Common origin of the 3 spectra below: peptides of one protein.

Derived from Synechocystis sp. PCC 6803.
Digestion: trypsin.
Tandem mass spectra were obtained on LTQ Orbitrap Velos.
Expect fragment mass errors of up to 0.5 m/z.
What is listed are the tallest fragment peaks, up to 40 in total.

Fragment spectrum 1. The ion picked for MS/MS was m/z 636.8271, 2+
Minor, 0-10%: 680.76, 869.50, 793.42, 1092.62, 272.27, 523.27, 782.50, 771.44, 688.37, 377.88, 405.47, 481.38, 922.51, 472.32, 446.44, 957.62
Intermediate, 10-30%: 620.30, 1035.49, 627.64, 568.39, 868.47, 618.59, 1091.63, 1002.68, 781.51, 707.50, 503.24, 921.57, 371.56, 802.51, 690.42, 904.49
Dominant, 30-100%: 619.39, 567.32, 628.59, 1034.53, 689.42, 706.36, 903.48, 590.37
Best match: GLAYSTISQLGY (confident, 99%)
Matched peaks: 405.47 b4, 567.32 y5, 568.39 y5+i, 627.64 parent-18^2, 688.37 b7-18, 706.36 b7, 707.50 b7+i, 781.51 y7, 782.50 y7+i, 793.42 b8, 868.47 y8, 869.50 y8+i, 903.48 b9-18, 921.57 b9, 922.51 b9+i, 1034.53 b10, 1035.49 b10+i, 1091.63 b11, 1092.62 b11+i

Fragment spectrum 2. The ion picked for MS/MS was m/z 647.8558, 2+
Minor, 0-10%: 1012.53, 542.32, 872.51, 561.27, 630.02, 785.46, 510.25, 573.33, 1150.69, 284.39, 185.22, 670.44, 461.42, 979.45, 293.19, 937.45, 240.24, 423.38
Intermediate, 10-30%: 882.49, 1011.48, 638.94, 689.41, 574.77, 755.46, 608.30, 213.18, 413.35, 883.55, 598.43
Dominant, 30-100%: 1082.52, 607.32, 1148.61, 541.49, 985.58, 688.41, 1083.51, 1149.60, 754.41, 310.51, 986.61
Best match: VLAEKFPSLYQ (confident, 99%)
Matched peaks: 185.22 a2, 213.18 b2, 284.39 b3, 293.19 y2-17, 413.35 b4, 423.38 y3, 510.25 y4, 541.49 b5, 542.32 b5+i, 574.77 b10^2, 598.43 y10^2, 607.32 y5, 608.30 y5+i, 638.94 parent-18^2, 670.44 b6-18, 688.41 b6, 689.41 b6+i, 754.41 y6, 755.46 y6+i, 785.46 b7, 872.51 b8, 882.49 y7, 883.55 y7+i, 985.58 b9, 986.61 b9+i, 1011.48 y8, 1012.53 y8+i, 1082.52 y9, 1083.51 y9+i, 1148.61 b10, 1149.60 b10+i

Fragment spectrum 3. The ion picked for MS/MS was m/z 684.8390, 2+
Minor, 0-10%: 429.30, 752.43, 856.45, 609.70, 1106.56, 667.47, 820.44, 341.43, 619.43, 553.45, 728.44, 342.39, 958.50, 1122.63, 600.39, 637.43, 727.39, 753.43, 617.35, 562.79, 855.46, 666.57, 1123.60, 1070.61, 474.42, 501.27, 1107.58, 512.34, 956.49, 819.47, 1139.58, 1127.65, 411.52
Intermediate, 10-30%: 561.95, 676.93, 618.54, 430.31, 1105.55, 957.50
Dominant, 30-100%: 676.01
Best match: QIM[+15.9949]EVDYKVID (confident, 99%)
Matched peaks: 474.42 y4, 501.27 b4-17, 561.95 b9^2, 600.39 b5-17, 617.35 b5, 618.54 b10^2, 637.43 y5, 676.01 parent-18^2, 752.43 y6, 753.43 y6+i, 1105.55 b9-17, 1106.56 b9-17+i, 1122.63 b9, 1123.60 b9+i, 1127.65 y9

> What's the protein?
NAD(P)H-quinone oxidoreductase chain 5 (ndhF, Q55429).

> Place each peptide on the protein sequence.
GLAYSTISQLGY (318-329), VLAEKFPSLYQ (589-599), QIMEVDYKVID (625-635).

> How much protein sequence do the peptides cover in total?
34 of 681 residues, which is 5%.